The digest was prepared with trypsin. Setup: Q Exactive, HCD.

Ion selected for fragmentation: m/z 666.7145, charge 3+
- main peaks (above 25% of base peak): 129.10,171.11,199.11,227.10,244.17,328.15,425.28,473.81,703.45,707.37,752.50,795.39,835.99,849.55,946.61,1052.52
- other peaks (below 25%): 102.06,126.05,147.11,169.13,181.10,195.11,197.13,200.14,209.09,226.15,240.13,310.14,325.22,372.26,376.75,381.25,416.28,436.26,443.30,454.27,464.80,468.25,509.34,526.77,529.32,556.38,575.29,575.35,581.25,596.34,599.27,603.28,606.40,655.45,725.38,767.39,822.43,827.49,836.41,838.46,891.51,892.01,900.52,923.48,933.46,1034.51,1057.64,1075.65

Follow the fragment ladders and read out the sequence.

The 3+ precursor at m/z 666.7145 corresponds to a neutral mass of 1997.122 Da.

Here is the y series, read from the C-terminus and starting from water plus a proton (19.018):
y1 147.11: +128.09 = K
y2 244.17: +97.06 = P
y3 372.26: +128.09 = K
y4 443.30: +71.04 = A
y5 556.38: +113.08 = L/I
y6 655.45: +99.07 = V
y7 752.50: +97.05 = P
y8 849.55: +97.05 = P
y9 946.61: +97.06 = P
y10 1075.65: +129.04 = E
Going from the last y ion to the whole peptide (MH+): 922.48 = an open gap

We read the b series from the N-terminus, starting from a proton (1.007):
b2 199.11: +198.10 = a gap consistent with P + T
b3 328.15: +129.04 = E
b? 599.27: +271.12 = a gap consistent with D + R
b? 795.39: +196.12 = a gap consistent with P + V
b? 923.48: +128.09 = K
b? 1052.52: +129.04 = E

Combined: [gap 198.10]E[gap 271.12][gap 196.12]KEPPPVLAKPK. These steps give only the mass of each gap. L = Leu or Ile.

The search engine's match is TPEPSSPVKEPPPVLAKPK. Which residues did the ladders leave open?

Gap 198.10 -> TP (198.100)
Gap 271.12 -> PSS (271.117)
Gap 196.12 -> PV (196.121)
The whole peptide comes to 1997.120 Da, against 1997.122 measured.

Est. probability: 98%
Interpreted peaks: 147.11 = y1 +K, 244.17 = y2 +P, 372.26 = y3 +K, 443.30 = y4 +A, 556.38 = y5 +L, 655.45 = y6 +V, 752.50 = y7 +P, 376.75 = y7^2, 849.55 = y8 +P, 425.28 = y8^2, 946.61 = y9 +P, 473.81 = y9^2, 1075.65 = y10 +E, 835.99 = y16^2, 900.52 = y17^2 +E, 199.11 = b2 +TP, 328.15 = b3 +E, 599.27 = b6 +PSS, 795.39 = b8 +PV, 923.48 = b9 +K, 1052.52 = b10 +E, 526.77 = b10^2, 575.29 = b11^2 +P, 129.10 = y1-18, 226.15 = y2-18, 1057.64 = y10-18, 529.32 = y10-18^2, 891.51 = y17-18^2, 181.10 = b2-18, 310.14 = b3-18, 581.25 = b6-18, 1034.51 = b10-18, 171.11 = a2, 767.39 = a8, 169.13 = int(PV-28), 195.11 = int(PP), 197.13 = int(PV), 200.14 = int(AK), 209.09 = int(PE-18), 227.10 = int(PE), 325.22 = int(PVK), 381.25 = int(PVLA), 454.27 = int(PVKE), 468.25 = int(PSSPV), 509.34 = int(PVLAK), 596.34 = int(PSSPVK), 606.40 = int(PPVLAK), 102.06 = immonium E, 892.01 = y17-18^2 isotope